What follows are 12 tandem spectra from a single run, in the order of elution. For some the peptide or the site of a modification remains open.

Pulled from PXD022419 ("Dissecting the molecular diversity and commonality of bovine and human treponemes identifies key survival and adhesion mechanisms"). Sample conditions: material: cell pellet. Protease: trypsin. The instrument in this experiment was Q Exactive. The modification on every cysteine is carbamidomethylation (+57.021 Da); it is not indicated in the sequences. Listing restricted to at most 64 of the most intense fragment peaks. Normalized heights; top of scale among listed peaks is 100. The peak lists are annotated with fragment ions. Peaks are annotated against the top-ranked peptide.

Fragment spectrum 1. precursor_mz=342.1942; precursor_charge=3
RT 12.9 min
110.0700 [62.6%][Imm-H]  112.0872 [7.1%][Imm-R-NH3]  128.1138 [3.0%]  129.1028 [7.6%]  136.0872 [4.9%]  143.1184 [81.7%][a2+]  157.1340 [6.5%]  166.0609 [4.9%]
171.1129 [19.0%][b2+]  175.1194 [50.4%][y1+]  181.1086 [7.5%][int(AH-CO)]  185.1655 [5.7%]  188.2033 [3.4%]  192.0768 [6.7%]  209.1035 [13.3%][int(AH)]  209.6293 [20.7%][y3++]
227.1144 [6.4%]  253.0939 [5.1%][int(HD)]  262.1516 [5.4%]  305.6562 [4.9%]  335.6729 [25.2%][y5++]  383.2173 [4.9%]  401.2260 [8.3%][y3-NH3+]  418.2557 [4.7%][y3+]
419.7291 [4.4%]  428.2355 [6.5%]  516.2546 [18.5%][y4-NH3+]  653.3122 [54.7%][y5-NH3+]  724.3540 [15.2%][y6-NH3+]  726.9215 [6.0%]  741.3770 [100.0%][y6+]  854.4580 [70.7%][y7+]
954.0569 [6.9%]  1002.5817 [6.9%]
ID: AVIAHDSRR
Probability: 0.99
Mass error: +3.3 ppm; Intensity explained: 86%; Order not shown by the fragments: A1-V2, H5-D6, S7-R8

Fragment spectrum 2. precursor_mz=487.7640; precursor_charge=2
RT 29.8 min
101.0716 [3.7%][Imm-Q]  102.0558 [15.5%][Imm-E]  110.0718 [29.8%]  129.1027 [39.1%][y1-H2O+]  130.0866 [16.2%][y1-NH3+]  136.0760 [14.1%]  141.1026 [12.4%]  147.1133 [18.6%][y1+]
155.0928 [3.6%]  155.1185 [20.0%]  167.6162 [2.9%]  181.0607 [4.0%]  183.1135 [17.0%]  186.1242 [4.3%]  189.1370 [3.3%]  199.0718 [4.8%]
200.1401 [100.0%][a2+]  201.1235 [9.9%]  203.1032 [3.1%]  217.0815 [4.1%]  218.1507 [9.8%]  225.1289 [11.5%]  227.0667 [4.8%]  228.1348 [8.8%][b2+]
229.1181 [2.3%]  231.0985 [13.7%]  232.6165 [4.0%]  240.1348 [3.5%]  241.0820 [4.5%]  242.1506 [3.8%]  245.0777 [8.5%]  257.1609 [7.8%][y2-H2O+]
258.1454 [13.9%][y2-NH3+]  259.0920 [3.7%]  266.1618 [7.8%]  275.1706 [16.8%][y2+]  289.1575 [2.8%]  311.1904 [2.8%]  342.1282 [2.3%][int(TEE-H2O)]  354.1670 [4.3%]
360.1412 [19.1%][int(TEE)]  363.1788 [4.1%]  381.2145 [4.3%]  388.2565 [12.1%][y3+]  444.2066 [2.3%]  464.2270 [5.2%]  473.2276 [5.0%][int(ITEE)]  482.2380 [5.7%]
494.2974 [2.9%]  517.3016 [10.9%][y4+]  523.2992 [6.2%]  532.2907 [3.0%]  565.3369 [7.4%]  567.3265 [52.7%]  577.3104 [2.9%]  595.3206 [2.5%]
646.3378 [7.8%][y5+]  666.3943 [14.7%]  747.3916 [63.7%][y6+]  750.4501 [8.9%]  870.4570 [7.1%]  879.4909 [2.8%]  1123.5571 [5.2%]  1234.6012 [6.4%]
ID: NITEELQK
Probability: 0.99
Mass error: +5.6 ppm; Intensity explained: 50%; Order not shown by the fragments: N1-I2
Apparently also in the isolation window: HKDTIVEDEEGKALYAK [z=4] - 218.1507 y2+, 266.1618 b2+, 381.2145 y3+, 482.2380 b4+, 494.2974 y4+, 565.3369 y5+, 595.3206 b5+, 750.4501 y7+, 879.4909 y8+

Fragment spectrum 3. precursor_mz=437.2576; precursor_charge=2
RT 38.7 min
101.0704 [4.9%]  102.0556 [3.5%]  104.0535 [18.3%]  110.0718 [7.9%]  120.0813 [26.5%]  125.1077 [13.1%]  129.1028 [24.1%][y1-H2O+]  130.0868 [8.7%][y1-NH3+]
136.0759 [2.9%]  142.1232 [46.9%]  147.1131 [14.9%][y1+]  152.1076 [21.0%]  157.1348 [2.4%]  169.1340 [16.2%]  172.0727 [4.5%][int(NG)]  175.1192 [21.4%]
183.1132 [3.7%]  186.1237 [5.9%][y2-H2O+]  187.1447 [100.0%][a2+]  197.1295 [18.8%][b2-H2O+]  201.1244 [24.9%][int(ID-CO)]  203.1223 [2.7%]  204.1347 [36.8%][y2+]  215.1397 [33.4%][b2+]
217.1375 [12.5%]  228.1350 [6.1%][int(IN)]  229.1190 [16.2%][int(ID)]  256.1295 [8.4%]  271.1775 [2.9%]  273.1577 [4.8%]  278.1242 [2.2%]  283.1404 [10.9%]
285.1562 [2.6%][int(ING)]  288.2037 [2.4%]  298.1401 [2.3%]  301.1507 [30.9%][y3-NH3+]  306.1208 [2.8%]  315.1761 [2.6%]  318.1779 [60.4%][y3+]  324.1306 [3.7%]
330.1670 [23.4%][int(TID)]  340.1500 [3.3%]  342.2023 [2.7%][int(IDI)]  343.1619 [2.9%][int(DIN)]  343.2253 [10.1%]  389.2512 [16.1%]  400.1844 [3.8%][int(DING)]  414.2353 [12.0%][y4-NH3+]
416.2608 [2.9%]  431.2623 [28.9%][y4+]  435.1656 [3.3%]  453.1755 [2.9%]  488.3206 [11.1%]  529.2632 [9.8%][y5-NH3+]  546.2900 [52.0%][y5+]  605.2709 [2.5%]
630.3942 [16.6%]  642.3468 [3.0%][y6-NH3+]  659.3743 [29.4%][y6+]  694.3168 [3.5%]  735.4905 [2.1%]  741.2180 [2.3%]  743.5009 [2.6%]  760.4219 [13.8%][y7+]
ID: LTIDINGK
Probability: 0.99
Mass error: +4.5 ppm; Intensity explained: 64%; Order not shown by the fragments: none
Apparently also in the isolation window: EGHEIGAMVTLR [z=3] - 175.1192 y1+, 288.2037 y2+, 324.1306 b3+, 389.2512 y3+, 453.1755 b4+, 488.3206 y4+, 694.3168 b7+

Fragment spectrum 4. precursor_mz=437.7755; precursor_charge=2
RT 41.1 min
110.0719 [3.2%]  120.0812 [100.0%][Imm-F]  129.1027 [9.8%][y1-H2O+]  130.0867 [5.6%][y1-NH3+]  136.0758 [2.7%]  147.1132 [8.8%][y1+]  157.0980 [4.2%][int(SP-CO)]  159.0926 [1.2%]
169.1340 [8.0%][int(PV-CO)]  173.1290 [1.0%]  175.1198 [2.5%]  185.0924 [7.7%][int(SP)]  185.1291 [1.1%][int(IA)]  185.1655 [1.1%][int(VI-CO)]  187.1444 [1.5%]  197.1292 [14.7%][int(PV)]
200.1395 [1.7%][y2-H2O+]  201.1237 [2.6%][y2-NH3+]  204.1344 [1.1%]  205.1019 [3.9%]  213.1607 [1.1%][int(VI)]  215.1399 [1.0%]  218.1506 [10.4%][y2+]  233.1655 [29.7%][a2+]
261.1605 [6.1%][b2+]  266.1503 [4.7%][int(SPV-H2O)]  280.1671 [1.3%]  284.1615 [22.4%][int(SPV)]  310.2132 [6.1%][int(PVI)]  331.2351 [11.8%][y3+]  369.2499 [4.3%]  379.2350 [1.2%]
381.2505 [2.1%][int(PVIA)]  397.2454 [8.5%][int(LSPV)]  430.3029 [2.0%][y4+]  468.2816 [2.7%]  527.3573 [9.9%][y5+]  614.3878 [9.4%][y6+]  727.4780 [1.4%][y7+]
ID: FLSPVIAK
Probability: 0.99
Mass error: +4.6 ppm; Intensity explained: 91%; Order not shown by the fragments: none

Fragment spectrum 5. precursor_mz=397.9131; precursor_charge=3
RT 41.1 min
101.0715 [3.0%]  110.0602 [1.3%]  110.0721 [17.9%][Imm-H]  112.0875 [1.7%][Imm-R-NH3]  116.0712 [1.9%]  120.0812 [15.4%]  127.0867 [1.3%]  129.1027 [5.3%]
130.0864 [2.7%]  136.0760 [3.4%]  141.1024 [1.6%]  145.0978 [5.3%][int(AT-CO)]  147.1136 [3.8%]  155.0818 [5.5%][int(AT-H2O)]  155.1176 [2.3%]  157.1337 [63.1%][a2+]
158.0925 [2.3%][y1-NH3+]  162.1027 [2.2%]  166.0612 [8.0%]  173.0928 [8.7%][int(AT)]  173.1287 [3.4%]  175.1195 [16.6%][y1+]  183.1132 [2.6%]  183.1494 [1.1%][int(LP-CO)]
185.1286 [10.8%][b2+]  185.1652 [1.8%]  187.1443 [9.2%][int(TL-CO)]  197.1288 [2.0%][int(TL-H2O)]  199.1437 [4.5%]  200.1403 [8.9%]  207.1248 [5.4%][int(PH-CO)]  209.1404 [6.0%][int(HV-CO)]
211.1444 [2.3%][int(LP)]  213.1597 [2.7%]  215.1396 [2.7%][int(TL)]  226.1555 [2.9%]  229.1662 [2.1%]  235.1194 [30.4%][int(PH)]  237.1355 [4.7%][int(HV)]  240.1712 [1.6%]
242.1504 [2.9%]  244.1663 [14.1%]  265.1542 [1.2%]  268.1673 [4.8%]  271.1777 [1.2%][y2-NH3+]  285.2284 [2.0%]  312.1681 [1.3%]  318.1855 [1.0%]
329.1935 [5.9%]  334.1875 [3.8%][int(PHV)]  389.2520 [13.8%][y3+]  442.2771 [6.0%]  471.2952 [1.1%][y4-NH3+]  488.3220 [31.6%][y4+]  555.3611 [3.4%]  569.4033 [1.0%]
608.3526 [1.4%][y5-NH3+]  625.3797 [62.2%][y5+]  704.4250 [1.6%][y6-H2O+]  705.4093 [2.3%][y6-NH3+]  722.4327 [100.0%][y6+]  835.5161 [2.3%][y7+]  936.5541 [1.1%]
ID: AIATLPHVTIR
Probability: 0.99
Mass error: +3.3 ppm; Intensity explained: 77%; Order not shown by the fragments: A1-I2, A3-T4, T9-I10

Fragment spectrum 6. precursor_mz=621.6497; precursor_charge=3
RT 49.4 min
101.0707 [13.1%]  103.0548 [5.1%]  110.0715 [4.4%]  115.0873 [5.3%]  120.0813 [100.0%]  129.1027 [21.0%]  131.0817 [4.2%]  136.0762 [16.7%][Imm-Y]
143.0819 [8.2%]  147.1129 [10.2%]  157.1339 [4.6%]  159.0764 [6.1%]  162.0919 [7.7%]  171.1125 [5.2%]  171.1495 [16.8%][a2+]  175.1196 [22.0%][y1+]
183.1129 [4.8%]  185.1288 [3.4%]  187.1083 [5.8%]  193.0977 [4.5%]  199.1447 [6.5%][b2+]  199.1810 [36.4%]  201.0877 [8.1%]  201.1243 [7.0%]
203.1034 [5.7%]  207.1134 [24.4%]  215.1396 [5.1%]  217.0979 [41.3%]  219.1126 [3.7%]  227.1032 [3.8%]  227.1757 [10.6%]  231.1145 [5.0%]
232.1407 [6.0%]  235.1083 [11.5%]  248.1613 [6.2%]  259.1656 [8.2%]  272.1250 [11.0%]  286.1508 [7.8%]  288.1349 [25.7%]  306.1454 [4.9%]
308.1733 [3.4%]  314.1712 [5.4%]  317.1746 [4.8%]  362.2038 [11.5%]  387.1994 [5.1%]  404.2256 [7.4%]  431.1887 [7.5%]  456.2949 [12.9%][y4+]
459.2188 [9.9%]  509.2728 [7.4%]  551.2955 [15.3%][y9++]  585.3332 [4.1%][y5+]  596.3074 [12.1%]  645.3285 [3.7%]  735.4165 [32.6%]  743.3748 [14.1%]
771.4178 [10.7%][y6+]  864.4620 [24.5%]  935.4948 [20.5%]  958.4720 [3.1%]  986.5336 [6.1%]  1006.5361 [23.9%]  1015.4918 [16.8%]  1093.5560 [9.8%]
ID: VVEVGYDDSKWEPALR
Probability: 0.90
Mass error: +3.3 ppm; Intensity explained: 13%; Order not shown by the fragments: E3-D7, D8-K10, P13-L15
Apparently also in the isolation window: ILGSQFSFNTK [z=2] - 147.1129 y1+, 227.1757 b2+, 248.1613 y2+, 362.2038 y3+, 509.2728 y4+, 596.3074 y5+, 743.3748 y6+, 958.4720 y8+, 1015.4918 y9+

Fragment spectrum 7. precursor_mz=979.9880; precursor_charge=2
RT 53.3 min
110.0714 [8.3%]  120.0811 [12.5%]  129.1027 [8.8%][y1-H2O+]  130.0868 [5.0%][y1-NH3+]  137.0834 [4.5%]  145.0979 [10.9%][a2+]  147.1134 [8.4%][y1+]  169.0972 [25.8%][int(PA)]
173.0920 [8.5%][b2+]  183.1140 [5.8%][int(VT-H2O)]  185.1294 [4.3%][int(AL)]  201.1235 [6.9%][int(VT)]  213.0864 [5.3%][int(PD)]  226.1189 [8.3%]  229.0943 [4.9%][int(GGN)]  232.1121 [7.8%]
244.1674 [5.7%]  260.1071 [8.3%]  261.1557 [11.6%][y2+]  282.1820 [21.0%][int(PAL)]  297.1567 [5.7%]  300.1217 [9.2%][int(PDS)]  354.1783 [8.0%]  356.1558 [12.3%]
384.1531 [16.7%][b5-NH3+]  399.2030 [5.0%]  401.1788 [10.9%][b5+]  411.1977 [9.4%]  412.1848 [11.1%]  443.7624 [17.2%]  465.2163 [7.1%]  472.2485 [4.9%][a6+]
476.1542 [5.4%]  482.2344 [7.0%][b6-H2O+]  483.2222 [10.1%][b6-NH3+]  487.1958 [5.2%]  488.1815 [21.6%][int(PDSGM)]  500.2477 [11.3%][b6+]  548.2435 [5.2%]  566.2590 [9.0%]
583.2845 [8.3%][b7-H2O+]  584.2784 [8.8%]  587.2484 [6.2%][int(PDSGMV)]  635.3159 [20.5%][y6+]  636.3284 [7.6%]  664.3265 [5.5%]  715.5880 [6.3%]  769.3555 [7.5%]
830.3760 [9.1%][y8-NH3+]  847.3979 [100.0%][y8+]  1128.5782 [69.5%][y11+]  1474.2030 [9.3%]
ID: TAGGNVTVMPALPDSGMVNK
Probability: 0.90
Mass error: +0.7 ppm; Intensity explained: 68%; Order not shown by the fragments: T1-A2, G3-N5, T7-M9, P10-L12, P13-D14, S15-V18

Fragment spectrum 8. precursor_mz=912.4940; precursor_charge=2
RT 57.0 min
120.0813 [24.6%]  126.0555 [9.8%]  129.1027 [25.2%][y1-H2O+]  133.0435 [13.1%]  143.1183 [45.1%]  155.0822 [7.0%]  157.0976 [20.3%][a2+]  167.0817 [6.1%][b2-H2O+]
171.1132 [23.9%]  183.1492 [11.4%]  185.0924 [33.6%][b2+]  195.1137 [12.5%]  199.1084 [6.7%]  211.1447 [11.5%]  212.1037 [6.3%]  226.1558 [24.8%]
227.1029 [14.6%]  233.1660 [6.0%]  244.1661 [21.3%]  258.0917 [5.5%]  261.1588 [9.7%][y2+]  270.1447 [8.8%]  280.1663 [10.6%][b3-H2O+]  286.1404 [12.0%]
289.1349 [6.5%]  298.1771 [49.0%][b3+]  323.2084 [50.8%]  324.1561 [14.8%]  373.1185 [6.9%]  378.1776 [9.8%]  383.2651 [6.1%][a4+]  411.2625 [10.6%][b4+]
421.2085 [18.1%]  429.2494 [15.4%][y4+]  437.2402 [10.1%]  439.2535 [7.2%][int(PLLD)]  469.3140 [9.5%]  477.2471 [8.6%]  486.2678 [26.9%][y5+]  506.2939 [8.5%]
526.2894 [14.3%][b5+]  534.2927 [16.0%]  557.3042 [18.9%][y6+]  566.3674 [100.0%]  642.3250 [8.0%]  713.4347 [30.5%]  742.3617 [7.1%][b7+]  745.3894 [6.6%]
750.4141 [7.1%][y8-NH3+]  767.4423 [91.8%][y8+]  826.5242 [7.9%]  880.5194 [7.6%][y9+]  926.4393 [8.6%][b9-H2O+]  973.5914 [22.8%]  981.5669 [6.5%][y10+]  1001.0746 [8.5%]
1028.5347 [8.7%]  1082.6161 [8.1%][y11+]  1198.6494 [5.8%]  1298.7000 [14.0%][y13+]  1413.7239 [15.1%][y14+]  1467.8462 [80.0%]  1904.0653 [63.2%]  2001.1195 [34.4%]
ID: SPLLDTDTTIPLAGPANK
Probability: 0.99
Mass error: +3.2 ppm; Intensity explained: 34%; Order not shown by the fragments: S1-P2, T6-D7, P11-L12, P15-A16, N17-K18

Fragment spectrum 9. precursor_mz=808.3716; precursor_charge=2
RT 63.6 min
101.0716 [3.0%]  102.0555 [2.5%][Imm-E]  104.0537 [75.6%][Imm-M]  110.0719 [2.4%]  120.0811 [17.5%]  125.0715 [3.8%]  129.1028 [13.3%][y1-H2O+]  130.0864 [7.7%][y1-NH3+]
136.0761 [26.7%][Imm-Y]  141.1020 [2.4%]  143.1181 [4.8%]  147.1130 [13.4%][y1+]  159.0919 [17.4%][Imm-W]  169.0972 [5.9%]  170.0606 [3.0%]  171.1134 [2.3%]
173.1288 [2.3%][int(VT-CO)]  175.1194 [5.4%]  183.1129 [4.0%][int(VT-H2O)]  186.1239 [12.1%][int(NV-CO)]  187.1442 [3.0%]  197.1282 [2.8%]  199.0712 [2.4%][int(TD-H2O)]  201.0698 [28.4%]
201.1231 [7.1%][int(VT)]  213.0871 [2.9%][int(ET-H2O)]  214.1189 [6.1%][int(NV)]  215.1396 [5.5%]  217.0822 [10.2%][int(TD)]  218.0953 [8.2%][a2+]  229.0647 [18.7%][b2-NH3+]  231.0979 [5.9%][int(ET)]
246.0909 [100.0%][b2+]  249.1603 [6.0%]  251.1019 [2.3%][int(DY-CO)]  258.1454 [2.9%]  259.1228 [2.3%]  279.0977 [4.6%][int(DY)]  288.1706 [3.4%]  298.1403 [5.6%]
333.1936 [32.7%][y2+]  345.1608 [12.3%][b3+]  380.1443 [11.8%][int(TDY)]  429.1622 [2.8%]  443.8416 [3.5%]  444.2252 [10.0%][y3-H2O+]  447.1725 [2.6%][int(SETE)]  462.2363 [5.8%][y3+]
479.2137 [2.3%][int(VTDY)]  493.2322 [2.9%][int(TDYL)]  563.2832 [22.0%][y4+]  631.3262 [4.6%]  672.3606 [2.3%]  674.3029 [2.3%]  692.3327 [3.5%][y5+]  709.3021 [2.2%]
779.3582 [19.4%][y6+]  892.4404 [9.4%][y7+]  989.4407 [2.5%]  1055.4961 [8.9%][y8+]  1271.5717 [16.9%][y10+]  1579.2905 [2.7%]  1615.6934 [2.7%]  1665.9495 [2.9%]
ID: MNVTDYLSETEWK
Probability: 0.99
Mass error: +3.1 ppm; Intensity explained: 78%; Order not shown by the fragments: M1-N2, T4-D5

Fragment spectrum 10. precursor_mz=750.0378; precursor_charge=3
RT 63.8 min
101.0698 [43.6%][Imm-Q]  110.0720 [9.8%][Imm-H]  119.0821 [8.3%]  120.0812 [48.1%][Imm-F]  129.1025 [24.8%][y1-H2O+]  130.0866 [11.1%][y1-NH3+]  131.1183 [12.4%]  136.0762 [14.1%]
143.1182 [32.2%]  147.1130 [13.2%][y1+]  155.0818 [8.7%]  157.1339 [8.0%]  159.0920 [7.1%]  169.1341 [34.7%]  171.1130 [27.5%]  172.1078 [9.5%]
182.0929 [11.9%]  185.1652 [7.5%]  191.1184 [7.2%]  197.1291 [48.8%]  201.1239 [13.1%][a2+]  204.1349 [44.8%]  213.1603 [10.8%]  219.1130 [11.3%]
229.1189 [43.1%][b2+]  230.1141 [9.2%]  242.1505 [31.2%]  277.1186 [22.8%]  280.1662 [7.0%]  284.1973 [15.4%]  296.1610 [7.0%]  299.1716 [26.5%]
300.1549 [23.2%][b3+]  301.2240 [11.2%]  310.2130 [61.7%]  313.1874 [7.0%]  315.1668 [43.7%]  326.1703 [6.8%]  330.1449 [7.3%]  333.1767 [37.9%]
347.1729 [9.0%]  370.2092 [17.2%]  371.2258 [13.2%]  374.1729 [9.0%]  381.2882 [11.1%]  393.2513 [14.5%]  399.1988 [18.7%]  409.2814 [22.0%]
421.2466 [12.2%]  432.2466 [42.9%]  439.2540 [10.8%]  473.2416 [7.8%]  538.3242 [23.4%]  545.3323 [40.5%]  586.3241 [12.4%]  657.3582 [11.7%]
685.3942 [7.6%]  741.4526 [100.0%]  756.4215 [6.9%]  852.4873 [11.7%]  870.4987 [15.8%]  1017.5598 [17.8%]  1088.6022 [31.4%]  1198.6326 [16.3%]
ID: IDAITQTMSSLDFHIDNQAK
Probability: 0.60
Other candidates: something else, 0.40
Apparently also in the isolation window: LGIQAFEPVLVEGK [z=2] - 171.1130 b2+, 204.1349 y2+, 284.1973 b3+, 333.1767 y3+, 432.2466 y4+, 545.3323 y5+, 741.4526 y7+, 870.4987 y8+, 1017.5598 y9+, 1088.6022 y10+

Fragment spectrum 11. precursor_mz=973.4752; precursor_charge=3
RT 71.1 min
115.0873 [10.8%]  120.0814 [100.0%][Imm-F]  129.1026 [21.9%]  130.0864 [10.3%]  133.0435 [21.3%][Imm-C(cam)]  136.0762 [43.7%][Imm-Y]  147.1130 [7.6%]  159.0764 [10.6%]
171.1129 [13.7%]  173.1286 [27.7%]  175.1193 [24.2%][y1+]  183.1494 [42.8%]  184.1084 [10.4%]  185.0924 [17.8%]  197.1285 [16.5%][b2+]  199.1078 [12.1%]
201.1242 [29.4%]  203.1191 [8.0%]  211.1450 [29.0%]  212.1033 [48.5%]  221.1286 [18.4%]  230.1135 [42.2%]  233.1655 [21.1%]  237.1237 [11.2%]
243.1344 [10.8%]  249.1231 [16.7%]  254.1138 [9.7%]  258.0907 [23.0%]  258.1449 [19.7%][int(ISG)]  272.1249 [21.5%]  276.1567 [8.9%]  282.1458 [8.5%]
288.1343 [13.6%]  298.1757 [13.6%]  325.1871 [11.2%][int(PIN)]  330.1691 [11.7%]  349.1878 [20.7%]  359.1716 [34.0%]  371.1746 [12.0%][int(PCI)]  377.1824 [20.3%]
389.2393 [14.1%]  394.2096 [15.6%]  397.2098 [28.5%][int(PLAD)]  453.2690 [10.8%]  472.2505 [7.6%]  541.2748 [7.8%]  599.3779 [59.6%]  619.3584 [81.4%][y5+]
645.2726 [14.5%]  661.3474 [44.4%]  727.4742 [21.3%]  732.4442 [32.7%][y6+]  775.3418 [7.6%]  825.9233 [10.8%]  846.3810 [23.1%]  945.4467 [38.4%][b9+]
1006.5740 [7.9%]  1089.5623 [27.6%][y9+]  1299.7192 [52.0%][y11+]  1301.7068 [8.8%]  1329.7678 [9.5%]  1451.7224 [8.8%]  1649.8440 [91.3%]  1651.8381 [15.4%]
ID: VPLADCFAAPCISGCPINQDIPAYIR
Probability: 0.90
Mass error: +3.9 ppm; Intensity explained: 34%; Order not shown by the fragments: V1-P2, L3-A9, P10-C15, P16-I17, N18-D20, P22-I25
Apparently also in the isolation window: AGTFISLESTTYPTTTEDFMKPIIEK [z=3] - 147.1130 y1+, 230.1135 b3+, 276.1567 y2+, 377.1824 b4+, 389.2393 y3+, 599.3779 y5+, 727.4742 y6+, 1649.8440 y14+

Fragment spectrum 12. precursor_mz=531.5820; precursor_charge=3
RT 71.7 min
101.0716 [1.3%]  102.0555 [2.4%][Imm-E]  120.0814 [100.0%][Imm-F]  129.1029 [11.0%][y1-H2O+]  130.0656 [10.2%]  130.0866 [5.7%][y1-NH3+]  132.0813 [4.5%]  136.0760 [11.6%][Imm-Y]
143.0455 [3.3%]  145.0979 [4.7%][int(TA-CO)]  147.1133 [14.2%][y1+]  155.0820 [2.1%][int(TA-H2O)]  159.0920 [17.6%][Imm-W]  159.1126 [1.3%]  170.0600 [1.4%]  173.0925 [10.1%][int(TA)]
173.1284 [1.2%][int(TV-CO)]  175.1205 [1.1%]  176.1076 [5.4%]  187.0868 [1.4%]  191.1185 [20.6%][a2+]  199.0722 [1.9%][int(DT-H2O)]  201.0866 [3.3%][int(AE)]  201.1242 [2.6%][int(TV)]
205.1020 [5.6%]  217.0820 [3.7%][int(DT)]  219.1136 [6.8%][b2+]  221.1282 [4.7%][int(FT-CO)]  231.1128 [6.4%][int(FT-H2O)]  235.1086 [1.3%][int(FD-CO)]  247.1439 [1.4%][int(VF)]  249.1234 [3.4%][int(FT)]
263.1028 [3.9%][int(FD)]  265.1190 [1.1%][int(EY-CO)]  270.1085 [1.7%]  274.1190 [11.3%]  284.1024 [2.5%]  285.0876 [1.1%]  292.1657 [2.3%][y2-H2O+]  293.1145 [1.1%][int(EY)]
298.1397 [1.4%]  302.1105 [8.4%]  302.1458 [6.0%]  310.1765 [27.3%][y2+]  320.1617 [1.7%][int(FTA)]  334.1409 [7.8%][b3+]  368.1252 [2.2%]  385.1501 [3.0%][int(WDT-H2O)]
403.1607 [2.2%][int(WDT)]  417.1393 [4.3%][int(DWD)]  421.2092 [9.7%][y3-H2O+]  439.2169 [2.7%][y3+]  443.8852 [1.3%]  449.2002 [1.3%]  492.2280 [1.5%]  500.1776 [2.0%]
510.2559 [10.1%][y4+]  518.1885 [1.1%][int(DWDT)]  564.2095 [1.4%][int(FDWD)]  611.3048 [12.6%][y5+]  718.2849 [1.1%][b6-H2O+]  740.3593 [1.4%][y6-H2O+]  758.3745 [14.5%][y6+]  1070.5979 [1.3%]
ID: AFDWDTVFTAEYK
Probability: 0.99
Mass error: +2.9 ppm; Intensity explained: 82%; Order not shown by the fragments: A1-F2, W4-V7